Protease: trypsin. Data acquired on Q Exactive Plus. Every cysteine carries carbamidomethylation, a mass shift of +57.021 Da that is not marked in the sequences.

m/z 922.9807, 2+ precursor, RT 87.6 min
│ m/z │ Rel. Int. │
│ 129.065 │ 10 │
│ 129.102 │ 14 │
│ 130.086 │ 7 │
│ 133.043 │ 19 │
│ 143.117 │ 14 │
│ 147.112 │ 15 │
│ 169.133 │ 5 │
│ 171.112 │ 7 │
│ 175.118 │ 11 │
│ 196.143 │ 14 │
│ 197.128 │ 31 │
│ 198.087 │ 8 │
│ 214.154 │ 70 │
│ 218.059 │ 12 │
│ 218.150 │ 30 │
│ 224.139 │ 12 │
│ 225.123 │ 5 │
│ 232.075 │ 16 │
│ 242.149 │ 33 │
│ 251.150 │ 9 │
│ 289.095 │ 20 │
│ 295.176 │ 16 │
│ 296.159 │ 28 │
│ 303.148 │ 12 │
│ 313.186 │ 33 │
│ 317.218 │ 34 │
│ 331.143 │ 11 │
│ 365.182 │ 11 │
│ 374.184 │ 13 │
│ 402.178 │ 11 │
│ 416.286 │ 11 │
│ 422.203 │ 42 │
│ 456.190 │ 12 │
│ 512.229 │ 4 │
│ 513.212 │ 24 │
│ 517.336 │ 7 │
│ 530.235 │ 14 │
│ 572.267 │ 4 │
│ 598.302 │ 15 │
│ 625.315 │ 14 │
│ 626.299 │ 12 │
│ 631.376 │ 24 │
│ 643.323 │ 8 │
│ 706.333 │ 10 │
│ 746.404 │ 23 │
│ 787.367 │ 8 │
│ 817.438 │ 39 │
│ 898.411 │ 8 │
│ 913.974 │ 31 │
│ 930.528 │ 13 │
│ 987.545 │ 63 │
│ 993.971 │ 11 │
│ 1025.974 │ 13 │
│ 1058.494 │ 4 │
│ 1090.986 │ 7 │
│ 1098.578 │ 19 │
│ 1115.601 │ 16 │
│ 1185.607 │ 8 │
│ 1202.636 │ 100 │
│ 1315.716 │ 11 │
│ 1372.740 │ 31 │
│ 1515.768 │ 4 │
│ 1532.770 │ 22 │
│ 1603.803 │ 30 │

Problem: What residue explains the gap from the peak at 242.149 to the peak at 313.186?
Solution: The gap equals 71.037 and corresponds to alanine (A), which has a residue mass of 71.037.

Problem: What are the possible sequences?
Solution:
* QIACGISQGLADNTVVAK - 0.99

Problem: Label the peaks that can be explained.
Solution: 147.112 (y1), 218.150 (y2), 317.218 (y3), 416.286 (y4), 517.336 (y5), 631.376 (y6), 746.404 (y7), 817.438 (y8), 930.528 (y9), 987.545 (y10), 1115.601 (y11), 1202.636 (y12), 1315.716 (y13), 1372.740 (y14), 1532.770 (y15), 1603.803 (y16), 242.149 (b2), 313.186 (b3), 530.235 (b5), 643.323 (b6), 129.102 (y1-18), 130.086 (y1-17), 1098.578 (y11-17), 1185.607 (y12-17), 224.139 (b2-18), 225.123 (b2-17), 295.176 (b3-18), 296.159 (b3-17), 456.190 (b4-17), 512.229 (b5-18), 513.212 (b5-17), 625.315 (b6-18), 626.299 (b6-17), 898.411 (b9-17), 214.154 (a2), 913.974 (parent-18^2+), 143.117 (internal-GI-28), 171.112 (internal-GI), 218.059 (internal-CG), 232.075 (internal-AC), 289.095 (internal-ACG), 331.143 (internal-CGI), 402.178 (internal-IACG), 133.043 (immonium C(cam))

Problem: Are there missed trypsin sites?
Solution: No, none.

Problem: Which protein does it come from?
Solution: Threonine--tRNA ligase 1, cytoplasmic (Tars1, Q9D0R2), residues 103 to 120.